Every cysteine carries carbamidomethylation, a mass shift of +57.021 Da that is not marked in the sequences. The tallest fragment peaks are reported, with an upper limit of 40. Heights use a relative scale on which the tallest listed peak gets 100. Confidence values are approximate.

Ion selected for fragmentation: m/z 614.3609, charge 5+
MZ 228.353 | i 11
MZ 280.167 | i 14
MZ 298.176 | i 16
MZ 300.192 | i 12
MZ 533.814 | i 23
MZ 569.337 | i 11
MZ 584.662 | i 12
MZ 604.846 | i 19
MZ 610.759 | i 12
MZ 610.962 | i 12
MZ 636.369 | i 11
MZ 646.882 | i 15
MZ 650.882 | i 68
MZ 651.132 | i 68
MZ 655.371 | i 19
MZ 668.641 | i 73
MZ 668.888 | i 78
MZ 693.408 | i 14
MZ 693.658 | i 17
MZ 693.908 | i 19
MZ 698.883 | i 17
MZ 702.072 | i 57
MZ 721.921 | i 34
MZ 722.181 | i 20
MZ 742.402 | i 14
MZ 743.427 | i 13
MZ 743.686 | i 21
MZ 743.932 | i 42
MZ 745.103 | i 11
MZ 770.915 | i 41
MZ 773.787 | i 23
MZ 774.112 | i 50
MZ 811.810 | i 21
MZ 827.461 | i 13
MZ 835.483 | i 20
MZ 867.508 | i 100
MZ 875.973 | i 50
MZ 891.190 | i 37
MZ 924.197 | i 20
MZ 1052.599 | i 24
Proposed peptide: PSLVAPALSKPKKPLGSSTAAPQRPIATQR
Match probability: 99%
Other candidates: n/a
Modified residues: none; Molecular formula: C136H235N41O39; Calculated mass: 3066.7666 Da; Error: +0.5 ppm; Explained intensity: 47%; Bonds covered: 15 of 29; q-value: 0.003; From protein: Microtubule-associated protein RP/EB family member 1 (Mapre1, Q61166); Protein's organism: Mus musculus; Neutral mass: 3066.768 Da; Termini: one end was not made by the enzyme
Labelled peaks:
MZ 228.353 | i 11 | label ?
MZ 280.167 | i 14 | label b3-H2O
MZ 298.176 | i 16 | label b3
MZ 300.192 | i 12 | label int. SLV
MZ 533.814 | i 23 | label y9++
MZ 569.337 | i 11 | label y10++
MZ 584.662 | i 12 | label ?
MZ 604.846 | i 19 | label y11++
MZ 610.759 | i 12 | label prec-H2O^5
MZ 610.962 | i 12 | label prec-NH3^5
MZ 636.369 | i 11 | label b7
MZ 646.882 | i 15 | label ?
MZ 650.882 | i 68 | label ?
MZ 651.132 | i 68 | label ?
MZ 655.371 | i 19 | label y12++
MZ 668.641 | i 73 | label ?
MZ 668.888 | i 78 | label ?
MZ 693.408 | i 14 | label ?
MZ 693.658 | i 17 | label ?
MZ 693.908 | i 19 | label ?
MZ 698.883 | i 17 | label y13++
MZ 702.072 | i 57 | label y20+++
MZ 721.921 | i 34 | label ?
MZ 722.181 | i 20 | label ?
MZ 742.402 | i 14 | label y14++
MZ 743.427 | i 13 | label ?
MZ 743.686 | i 21 | label ?
MZ 743.932 | i 42 | label ?
MZ 745.103 | i 11 | label ?
MZ 770.915 | i 41 | label y15++
MZ 773.787 | i 23 | label y22+++
MZ 774.112 | i 50 | label ?
MZ 811.810 | i 21 | label ?
MZ 827.461 | i 13 | label y16++
MZ 835.483 | i 20 | label ?
MZ 867.508 | i 100 | label y25+++
MZ 875.973 | i 50 | label y17++
MZ 891.190 | i 37 | label y26+++
MZ 924.197 | i 20 | label y27+++
MZ 1052.599 | i 24 | label y20++

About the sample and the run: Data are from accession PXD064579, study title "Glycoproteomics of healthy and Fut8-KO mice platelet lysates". organism=Mus musculus. Sample details: material: platelet lysate; extract: HILIC glycopeptide enrichment of tryptic peptides. Proteolysis was carried out with trypsin. Fragment spectra were generated by HCD and measured on Orbitrap Exploris 480.